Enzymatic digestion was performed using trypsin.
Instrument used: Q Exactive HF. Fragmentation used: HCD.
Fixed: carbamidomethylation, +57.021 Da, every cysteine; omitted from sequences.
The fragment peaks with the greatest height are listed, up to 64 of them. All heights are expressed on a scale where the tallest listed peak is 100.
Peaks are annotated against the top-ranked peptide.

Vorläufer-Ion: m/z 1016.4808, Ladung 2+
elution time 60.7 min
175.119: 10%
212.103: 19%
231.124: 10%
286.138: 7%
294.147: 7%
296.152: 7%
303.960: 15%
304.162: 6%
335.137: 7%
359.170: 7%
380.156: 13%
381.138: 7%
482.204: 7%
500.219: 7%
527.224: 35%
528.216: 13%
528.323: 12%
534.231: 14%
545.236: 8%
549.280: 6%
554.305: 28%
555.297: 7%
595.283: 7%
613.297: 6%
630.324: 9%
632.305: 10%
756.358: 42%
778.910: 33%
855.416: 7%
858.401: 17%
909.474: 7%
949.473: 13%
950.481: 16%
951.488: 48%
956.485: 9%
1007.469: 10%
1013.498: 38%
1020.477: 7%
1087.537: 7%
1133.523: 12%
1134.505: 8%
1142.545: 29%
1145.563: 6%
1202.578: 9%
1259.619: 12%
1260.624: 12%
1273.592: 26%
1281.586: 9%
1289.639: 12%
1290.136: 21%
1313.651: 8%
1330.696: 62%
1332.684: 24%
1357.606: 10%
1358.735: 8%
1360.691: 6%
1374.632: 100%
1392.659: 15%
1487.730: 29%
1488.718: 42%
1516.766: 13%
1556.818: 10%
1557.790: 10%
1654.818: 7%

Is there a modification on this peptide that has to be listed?
No.

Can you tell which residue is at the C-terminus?
Arginine (R).

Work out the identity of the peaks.
y(1) (175.119), internal PN (212.103), y(2) (304.162), internal PNF (359.170), b(4)-H2O (380.156), b(4)-NH3 (381.138), b(5)-H2O (527.224), b(5)-NH3 (528.216), b(5) (545.236), y(4) (554.305), y(6) (756.358), y(8) (956.485), precursor-H2O++ (1007.469), y(9) (1013.498), y(10) (1142.545), y(11) (1273.592), y(12)-NH3 (1357.606), y(12) (1374.632), y(13) (1487.730)

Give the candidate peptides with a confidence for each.
  EGPNFITMEGTVSDHIER - confident, 99%